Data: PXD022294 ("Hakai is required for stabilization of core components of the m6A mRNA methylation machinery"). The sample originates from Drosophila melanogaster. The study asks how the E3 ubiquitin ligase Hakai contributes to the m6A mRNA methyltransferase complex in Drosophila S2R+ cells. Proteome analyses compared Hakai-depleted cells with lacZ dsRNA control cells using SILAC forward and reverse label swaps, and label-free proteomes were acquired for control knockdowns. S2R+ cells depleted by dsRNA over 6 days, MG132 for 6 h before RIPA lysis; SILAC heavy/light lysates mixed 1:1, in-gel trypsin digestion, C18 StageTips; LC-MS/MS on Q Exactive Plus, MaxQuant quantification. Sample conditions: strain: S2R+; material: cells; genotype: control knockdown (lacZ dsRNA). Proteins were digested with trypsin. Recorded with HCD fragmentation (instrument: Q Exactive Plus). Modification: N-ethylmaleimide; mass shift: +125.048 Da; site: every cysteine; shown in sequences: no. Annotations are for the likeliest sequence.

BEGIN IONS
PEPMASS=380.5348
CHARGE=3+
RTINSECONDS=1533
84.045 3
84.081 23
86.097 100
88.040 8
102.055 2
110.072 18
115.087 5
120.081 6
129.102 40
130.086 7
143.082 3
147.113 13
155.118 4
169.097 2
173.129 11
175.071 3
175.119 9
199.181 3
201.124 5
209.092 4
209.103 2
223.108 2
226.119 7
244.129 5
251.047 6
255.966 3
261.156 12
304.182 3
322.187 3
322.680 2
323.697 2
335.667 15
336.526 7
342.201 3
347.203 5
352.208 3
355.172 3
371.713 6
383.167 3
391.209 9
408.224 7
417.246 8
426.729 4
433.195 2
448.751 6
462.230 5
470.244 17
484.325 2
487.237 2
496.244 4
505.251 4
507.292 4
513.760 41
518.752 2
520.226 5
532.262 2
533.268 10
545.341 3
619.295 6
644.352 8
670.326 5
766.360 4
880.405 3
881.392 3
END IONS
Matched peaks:
mz,ion
84.081,imm K-NH3
86.097,imm L/I
110.072,imm H
120.081,imm F
129.102,y1-H2O
130.086,y1-NH3
147.113,y1
173.129,a2
175.071,internal SS
201.124,b2
209.103,internal AH
244.129,y2-NH3
261.156,y2
322.680,y5++
383.167,internal SSAH
391.209,y6++
408.224,y3
426.729,y7++
433.195,internal SAHH
470.244,y8++
505.251,y9-NH3++
507.292,y4
513.760,y9++
644.352,y5
Putative peptide: LSSAHHVFNK (confidence 99%)
Modified residues: none
Chemical formula: C51H78N16O14
Backbone bonds with an ion: 9 of 9
Neutral mass: 1138.583 Da